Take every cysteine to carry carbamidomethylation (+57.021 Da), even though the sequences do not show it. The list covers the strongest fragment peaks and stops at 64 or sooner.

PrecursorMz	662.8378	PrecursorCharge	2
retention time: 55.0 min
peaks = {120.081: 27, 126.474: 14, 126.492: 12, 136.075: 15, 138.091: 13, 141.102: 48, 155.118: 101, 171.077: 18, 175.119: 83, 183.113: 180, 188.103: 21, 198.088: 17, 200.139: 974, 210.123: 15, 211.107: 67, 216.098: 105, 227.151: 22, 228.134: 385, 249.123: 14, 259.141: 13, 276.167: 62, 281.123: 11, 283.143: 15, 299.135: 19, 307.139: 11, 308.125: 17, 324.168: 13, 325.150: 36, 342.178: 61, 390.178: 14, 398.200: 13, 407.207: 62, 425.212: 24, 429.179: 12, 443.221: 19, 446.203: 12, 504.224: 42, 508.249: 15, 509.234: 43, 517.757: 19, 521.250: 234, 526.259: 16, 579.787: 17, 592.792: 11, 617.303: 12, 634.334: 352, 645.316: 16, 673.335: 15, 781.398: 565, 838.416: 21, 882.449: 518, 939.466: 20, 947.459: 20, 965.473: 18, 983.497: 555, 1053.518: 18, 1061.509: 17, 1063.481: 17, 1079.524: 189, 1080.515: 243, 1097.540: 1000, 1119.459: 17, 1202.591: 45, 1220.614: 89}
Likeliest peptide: NLNTTFLNMTR
Confidence: 99%
Other candidates: n/a
PTMs: none
Elemental formula: C56H93N17O18S
Mass error: +0.4 ppm
Matched intensity: 86%
Bonds covered: 9 of 10
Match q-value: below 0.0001
Protein match: Aminotransferase (SMACR_01849, A0A8S9A0N3)
Position in protein: 28-38
Protein's organism: Sordaria macrospora
Neutral mass: 1323.661 Da
Ions assigned: 120.081 is imm(F), 175.119 is y1, 188.103 is internal-NT-CO, 198.088 is internal-NT-H2O, 200.139 is a2, 210.123 is b2-H2O, 211.107 is b2-NH3, 216.098 is internal-NT, 228.134 is b2, 249.123 is internal-TF, 259.141 is y2-NH3, 276.167 is y2, 324.168 is b3-H2O, 325.150 is b3-NH3, 342.178 is b3, 390.178 is y3-NH3, 407.207 is y3, 425.212 is b4-H2O, 443.221 is b4, 504.224 is y4-NH3, 521.250 is y4, 526.259 is b5-H2O, 617.303 is y5-NH3, 634.334 is y5, 673.335 is b6-H2O, 781.398 is y6, 882.449 is y7, 983.497 is y8, 1079.524 is y9-H2O, 1080.515 is y9-NH3, 1097.540 is y9

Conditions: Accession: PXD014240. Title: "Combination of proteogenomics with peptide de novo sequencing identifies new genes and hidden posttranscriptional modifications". The sample was sourced from Sordaria macrospora. Sample conditions: strain: R19027 (wild type); genotype: wild type; genome: PRJNA391581; material: mycelium; time: 7 days; medium: BMM liquid medium; method: trypsin digestion, pH 8. Protein cleavage by trypsin.